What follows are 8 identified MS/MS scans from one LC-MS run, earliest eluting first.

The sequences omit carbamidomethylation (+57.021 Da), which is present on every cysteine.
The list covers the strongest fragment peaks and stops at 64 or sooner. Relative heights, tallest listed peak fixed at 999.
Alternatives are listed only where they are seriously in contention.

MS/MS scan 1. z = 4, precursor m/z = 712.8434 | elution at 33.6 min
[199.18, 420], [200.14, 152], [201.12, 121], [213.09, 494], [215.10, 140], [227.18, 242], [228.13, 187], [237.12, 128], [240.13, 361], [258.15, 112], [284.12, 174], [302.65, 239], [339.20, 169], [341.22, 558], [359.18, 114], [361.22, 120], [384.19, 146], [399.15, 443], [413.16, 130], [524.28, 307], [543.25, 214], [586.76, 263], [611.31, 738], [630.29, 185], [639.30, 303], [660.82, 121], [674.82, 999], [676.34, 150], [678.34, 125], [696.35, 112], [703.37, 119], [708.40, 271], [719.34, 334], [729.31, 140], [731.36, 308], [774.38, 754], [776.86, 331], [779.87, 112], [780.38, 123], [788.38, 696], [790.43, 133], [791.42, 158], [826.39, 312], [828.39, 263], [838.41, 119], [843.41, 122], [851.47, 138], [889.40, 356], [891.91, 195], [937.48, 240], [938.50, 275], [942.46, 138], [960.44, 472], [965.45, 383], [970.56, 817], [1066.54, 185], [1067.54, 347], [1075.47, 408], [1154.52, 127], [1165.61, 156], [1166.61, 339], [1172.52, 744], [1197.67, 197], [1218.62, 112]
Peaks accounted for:
m/z 674.82: b12++
m/z 774.38: y6+
m/z 1172.52: y10+
m/z 611.31: y5+
m/z 788.38: b14++
m/z 213.09: internal-PD
m/z 960.44: y8+
m/z 399.15: internal-PDAD
m/z 1075.47: y9+
m/z 965.45: b8+
m/z 889.40: y7+
m/z 776.86: y14-NH3++
m/z 731.36: b13++
m/z 524.28: y4+
m/z 639.30: b11++
m/z 586.76: y10++
m/z 828.39: b7+
m/z 228.13: internal-LN
m/z 630.29: b11-H2O++
m/z 284.12: internal-PDA
m/z 200.14: internal-LN-CO
m/z 384.19: internal-PTNA
m/z 215.10: b2+
m/z 729.31: b6+
m/z 1154.52: y10-H2O+
m/z 361.22: y3+
m/z 779.87: b14-NH3++
Sequence: DVETHFVHPTNALNVPDADYSYSVR at M+2
Est. probability: 0.99
Alternatives: none close

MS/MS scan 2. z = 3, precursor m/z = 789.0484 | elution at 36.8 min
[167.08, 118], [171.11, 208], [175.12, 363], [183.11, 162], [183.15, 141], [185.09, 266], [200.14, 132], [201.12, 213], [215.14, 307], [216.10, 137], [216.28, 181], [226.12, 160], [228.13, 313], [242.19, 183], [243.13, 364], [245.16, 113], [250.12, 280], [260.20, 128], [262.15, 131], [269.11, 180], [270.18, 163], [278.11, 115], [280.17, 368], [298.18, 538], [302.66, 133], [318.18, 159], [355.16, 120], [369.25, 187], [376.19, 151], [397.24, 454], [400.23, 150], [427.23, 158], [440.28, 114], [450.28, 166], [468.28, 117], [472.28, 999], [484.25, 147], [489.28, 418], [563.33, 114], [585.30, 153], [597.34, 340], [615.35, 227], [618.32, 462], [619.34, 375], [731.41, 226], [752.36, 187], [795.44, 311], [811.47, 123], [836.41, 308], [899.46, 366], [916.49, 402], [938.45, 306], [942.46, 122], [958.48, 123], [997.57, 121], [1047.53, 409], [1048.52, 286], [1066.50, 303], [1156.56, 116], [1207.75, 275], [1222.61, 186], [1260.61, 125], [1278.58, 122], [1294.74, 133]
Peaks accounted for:
m/z 618.32: y5+
m/z 489.28: y4+
m/z 1047.53: y9+
m/z 916.49: y8+
m/z 899.46: y8-NH3+
m/z 175.12: y1+
m/z 731.41: y6+
m/z 752.36: y13-NH3++
m/z 242.19: b2+
m/z 376.19: y3+
m/z 262.15: y2+
m/z 1278.58: y11+
m/z 355.16: internal-PQE
m/z 1156.56: b10+
Sequence: LKSPQECLEACMQGLELNSR at M+2
Est. probability: 0.99
Alternatives: none close

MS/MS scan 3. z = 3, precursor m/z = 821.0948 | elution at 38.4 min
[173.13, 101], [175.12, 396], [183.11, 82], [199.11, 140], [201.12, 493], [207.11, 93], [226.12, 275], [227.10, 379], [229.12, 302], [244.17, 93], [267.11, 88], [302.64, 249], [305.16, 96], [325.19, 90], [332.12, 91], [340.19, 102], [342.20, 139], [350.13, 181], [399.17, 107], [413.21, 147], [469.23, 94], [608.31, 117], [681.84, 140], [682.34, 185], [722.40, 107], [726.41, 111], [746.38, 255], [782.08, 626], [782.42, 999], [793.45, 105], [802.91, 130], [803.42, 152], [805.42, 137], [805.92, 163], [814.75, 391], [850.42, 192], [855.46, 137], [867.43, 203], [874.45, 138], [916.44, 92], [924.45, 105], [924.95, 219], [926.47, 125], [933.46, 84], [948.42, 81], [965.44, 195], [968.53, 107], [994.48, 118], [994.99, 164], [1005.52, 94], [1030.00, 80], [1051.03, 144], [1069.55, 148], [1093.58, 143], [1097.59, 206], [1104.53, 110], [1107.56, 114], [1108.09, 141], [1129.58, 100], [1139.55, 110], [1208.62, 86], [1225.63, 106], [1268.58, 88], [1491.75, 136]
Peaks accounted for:
m/z 782.42: y19+++ 13C
m/z 782.08: y19+++
m/z 201.12: a2+
m/z 175.12: y1+
m/z 814.75: precursor-NH3+++
m/z 229.12: b2+
m/z 924.95: y15++
m/z 1097.59: b9+
m/z 867.43: y14++
m/z 965.44: y8+
m/z 850.42: y7+
m/z 682.34: y11++ 13C
m/z 994.99: y16-NH3++ 13C
m/z 805.92: b13++ 13C
m/z 803.42: y13++ 13C
m/z 1069.55: b18++
m/z 1051.03: y17-NH3++
m/z 681.84: y11++
m/z 342.20: b3+
m/z 805.42: b13++
m/z 855.46: b7+
m/z 802.91: y13++
m/z 926.47: b15++
m/z 994.48: y16-NH3++
m/z 608.31: y5+
m/z 1107.56: y18-NH3++
m/z 726.41: b6+
m/z 1104.53: y9-NH3+
m/z 968.53: b8+
m/z 1225.63: b10+
m/z 305.16: y2-NH3+
m/z 1005.52: b17++
m/z 916.44: y15-NH3++
m/z 1208.62: b10-NH3+
m/z 948.42: y8-NH3+
Sequence: DILLRDELEQLRDQNSAQFR at M+2
Est. probability: 0.99
Alternatives: none close

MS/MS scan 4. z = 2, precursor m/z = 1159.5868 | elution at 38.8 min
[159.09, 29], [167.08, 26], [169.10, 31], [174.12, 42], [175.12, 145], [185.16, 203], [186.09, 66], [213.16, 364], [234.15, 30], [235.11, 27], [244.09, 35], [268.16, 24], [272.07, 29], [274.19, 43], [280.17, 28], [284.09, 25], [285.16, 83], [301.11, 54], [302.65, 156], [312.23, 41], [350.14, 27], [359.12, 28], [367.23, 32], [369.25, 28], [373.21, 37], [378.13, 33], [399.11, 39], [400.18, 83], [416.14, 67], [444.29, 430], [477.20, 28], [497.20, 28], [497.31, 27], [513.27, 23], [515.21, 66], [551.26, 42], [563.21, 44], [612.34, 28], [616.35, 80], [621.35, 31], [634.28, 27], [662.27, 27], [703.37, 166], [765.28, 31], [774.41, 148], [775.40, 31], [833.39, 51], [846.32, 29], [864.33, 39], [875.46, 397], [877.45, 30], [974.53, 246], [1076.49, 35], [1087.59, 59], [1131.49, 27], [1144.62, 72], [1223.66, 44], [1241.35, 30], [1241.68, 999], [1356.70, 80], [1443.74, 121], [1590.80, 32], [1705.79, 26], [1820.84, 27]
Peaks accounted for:
m/z 1241.68: y13+
m/z 444.29: y4+
m/z 875.46: y9+
m/z 213.16: b2+
m/z 974.53: y10+
m/z 185.16: a2+
m/z 703.37: y7+
m/z 774.41: y8+
m/z 175.12: y1+
m/z 1443.74: y15+
m/z 285.16: internal-VGQ
m/z 400.18: internal-VGQD
m/z 1356.70: y14+
m/z 1144.62: y12+
m/z 416.14: internal-GQDD
m/z 186.09: internal-GQ
m/z 301.11: internal-GQD
m/z 274.19: y2+
m/z 312.23: b3+
m/z 244.09: internal-QD
m/z 1076.49: b10+
m/z 378.13: internal-DDF
m/z 367.23: internal-PGLV
m/z 1590.80: y16+
m/z 621.35: y13++
m/z 359.12: internal-QDD
m/z 612.34: b6+
m/z 369.25: b4+
m/z 235.11: internal-FS
m/z 350.14: internal-DFS
m/z 497.31: b5+
m/z 268.16: internal-PGL
Sequence: VLVGQDDFSDPGLVTASGDGLVR at M+1
Est. probability: 0.99
Alternatives: none close

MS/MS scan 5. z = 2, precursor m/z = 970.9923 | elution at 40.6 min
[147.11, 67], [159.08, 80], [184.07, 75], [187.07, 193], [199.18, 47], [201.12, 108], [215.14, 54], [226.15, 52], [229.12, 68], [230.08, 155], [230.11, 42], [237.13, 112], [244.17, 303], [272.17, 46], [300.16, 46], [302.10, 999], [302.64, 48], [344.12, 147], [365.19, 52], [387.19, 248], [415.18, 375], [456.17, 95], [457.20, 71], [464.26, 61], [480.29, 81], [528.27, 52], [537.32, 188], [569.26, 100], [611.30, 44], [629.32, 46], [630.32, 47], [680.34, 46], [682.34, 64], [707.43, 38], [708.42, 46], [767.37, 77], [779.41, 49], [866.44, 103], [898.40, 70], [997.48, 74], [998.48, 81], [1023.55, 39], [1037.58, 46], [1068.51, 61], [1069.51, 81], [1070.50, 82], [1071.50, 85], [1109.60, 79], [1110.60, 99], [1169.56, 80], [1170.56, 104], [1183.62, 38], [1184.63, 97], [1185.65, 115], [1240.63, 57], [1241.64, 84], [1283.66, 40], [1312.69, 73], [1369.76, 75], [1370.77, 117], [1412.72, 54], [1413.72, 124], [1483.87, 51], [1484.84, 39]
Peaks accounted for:
m/z 302.10: b3+
m/z 415.18: b4+
m/z 244.17: y2+
m/z 387.19: a4+
m/z 187.07: b2+
m/z 1413.72: y13+ 13C
m/z 1110.60: y10+ 13C
m/z 1241.64: y11+ 13C
m/z 480.29: y4+
m/z 159.08: a2+
m/z 1109.60: y10+
m/z 147.11: y1+
m/z 682.34: b7-H2O+
m/z 464.26: internal-VNIH
m/z 1240.63: y11+
m/z 1412.72: y13+
m/z 528.27: b5+
m/z 365.19: internal-NIH
m/z 226.15: y2-H2O+
m/z 630.32: b6+ 13C
m/z 300.16: internal-ADI
m/z 629.32: b6+
m/z 708.42: y6+ 13C
m/z 611.30: b6-H2O+
m/z 707.43: y6+
Sequence: DADIITAMSSEVNIHVPK at M+1
Est. probability: 0.99
Alternatives: none close

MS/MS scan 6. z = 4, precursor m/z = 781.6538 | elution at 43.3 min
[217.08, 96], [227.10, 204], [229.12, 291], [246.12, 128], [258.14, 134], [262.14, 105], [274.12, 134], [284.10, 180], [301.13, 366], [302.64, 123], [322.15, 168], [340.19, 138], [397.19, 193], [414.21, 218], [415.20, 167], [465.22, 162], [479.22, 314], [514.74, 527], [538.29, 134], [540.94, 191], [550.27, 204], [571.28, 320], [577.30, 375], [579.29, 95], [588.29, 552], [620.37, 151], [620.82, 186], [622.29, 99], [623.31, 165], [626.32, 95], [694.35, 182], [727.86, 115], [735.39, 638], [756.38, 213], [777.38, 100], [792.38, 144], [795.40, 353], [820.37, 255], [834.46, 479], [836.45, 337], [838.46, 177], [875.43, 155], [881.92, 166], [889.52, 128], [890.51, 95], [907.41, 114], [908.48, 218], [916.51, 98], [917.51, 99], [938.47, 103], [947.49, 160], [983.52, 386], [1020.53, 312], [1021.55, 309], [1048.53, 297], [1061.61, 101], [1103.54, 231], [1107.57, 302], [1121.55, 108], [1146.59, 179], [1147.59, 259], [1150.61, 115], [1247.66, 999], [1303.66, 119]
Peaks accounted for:
m/z 1247.66: y11+
m/z 588.29: b16+++
m/z 514.74: b9++
m/z 795.40: y7+
m/z 571.28: b10++
m/z 479.22: b8++
m/z 1021.55: y9+
m/z 820.37: b7+
m/z 908.48: y8+
m/z 414.21: b11+++
m/z 756.38: b14++
m/z 550.27: b15+++
m/z 620.82: b11++
m/z 694.35: y6+
m/z 881.92: b16++
m/z 623.31: y5+
m/z 792.38: a7+
m/z 340.19: internal-IPE
m/z 1150.61: y10+
m/z 727.86: b13++
m/z 938.47: b17++
m/z 777.38: y7-H2O+
Sequence: RVEAFGCHAIVVDGHNIPELLTAFETAR at M+1
Est. probability: 0.99
Alternatives: none close

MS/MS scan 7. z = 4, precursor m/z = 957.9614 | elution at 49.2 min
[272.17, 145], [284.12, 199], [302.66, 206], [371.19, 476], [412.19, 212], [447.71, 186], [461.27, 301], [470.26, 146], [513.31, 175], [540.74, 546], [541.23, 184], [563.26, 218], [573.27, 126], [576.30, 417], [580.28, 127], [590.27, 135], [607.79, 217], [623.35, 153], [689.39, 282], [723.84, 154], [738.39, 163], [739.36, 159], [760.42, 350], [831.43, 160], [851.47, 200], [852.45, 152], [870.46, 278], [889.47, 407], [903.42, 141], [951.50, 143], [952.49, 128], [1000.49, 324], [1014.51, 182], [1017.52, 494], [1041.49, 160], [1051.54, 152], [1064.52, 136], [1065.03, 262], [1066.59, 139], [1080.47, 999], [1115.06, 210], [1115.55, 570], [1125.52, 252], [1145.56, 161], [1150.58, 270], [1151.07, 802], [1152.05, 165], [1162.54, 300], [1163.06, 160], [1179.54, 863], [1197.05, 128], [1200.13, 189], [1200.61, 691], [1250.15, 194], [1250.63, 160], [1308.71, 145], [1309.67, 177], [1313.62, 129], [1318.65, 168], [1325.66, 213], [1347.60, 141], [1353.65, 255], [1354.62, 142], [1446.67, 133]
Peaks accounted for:
m/z 1080.47: b10+
m/z 1179.54: b11+
m/z 540.74: b10++
m/z 1017.52: y9+
m/z 576.30: y5+
m/z 889.47: y8+
m/z 760.42: y7+
m/z 1000.49: y9-NH3+
m/z 461.27: y4+
m/z 1162.54: b21++
m/z 689.39: y6+
m/z 563.26: b5-NH3+
m/z 412.19: b7++
m/z 447.71: b8++
m/z 1318.65: y12+
m/z 590.27: b11++
m/z 1197.05: b22-H2O++
m/z 580.28: b5+
Sequence: NPRPDNEAADVPPEVDHDILESVDSVQEAIDSLNK at M+1
Est. probability: 0.90
Alternatives: none close

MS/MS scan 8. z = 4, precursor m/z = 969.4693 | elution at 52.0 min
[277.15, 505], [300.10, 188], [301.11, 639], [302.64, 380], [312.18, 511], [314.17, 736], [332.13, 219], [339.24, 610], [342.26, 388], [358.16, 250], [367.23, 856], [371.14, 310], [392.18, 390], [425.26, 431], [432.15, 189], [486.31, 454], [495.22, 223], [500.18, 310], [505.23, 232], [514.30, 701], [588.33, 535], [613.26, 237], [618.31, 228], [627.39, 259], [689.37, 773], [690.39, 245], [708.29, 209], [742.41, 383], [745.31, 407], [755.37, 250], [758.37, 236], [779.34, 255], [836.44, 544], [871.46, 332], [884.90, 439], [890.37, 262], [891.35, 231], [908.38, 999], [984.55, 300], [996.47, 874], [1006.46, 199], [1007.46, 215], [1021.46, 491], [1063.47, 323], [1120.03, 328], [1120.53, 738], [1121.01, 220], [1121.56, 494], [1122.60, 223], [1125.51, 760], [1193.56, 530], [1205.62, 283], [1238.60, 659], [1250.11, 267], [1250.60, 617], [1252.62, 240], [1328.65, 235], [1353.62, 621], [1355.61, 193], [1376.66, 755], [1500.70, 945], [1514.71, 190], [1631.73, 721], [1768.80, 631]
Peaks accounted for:
m/z 908.38: b8+
m/z 1500.70: y11+
m/z 996.47: y7+
m/z 367.23: internal-LVPG
m/z 689.37: y5+
m/z 1125.51: y8+
m/z 1376.66: y22++
m/z 1120.53: b10+
m/z 314.17: internal-AEL
m/z 1631.73: y12+
m/z 514.30: internal-PGVLF
m/z 1238.60: y9+
m/z 301.11: internal-DQG
m/z 1768.80: y13+
m/z 1353.62: y10+
m/z 836.44: y6+
m/z 588.33: y4+
m/z 1193.56: y18++
m/z 312.18: y2+
m/z 277.15: b2+
m/z 1021.46: b9+
m/z 884.90: y13++
m/z 425.26: y3+
m/z 392.18: b3+
m/z 1120.03: y17++
m/z 1063.47: y16++
m/z 1250.11: y19++
m/z 890.37: b8-H2O+
m/z 627.39: internal-PGVLFI
m/z 779.34: b7+
m/z 358.16: internal-IDE
m/z 505.23: internal-FIDE
m/z 891.35: b8-NH3+
m/z 495.22: internal-DEIH
m/z 332.13: internal-MAE
m/z 708.29: b6+
m/z 432.15: internal-DQGM
Sequence: YIDQGMAELVPGVLFIDEIHMFDIECFTYLHR at M+3
Est. probability: 0.99
Alternatives: none close

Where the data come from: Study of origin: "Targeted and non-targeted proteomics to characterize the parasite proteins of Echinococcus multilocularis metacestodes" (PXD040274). The sample was sourced from Echinococcus multilocularis. Digestion enzyme: trypsin. Acquired with HCD fragmentation.